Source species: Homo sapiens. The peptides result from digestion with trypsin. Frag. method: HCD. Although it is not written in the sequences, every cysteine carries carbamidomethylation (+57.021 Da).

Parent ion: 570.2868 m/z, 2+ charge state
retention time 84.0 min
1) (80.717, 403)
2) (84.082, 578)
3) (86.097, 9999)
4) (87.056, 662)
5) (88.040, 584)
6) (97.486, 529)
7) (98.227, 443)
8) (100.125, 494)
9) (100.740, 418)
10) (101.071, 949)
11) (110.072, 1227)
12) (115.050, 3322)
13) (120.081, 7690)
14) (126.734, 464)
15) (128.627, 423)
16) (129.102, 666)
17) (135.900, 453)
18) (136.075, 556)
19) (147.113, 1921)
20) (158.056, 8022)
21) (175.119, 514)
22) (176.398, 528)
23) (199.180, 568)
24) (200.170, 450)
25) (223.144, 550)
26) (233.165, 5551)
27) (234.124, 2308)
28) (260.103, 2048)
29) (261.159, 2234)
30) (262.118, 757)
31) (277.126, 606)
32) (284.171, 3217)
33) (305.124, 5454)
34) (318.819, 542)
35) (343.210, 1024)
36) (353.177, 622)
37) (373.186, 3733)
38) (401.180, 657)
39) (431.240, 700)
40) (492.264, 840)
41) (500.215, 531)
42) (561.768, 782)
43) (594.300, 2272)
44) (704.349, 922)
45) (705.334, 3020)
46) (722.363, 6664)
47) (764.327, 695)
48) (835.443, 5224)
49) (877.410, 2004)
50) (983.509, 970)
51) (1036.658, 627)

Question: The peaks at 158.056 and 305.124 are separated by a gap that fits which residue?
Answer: A residue mass of 147.068, that of phenylalanine (F), matches the observed gap of 147.068.

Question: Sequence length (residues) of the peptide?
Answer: It contains 8 residues.

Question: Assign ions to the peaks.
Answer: 147.113 y1, 284.171 y2, 431.240 y3, 594.300 y4, 722.363 y5, 835.443 y6, 158.056 b1, 305.124 b2, 129.102 y1-H2O, 705.334 y5-NH3, 401.180 b3-NH3, 277.126 a2, 561.768 precursor-NH3²⁺, 233.165 internal FI-CO, 261.159 internal FI, 84.082 imm K-NH3, 86.097 imm L/I, 87.056 imm N, 101.071 imm Q, 110.072 imm H, 120.081 imm F, 136.075 imm Y

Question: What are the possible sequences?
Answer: {"(carb)-NFIQYFHK": "99%"}

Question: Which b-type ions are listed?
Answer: b1 and b2.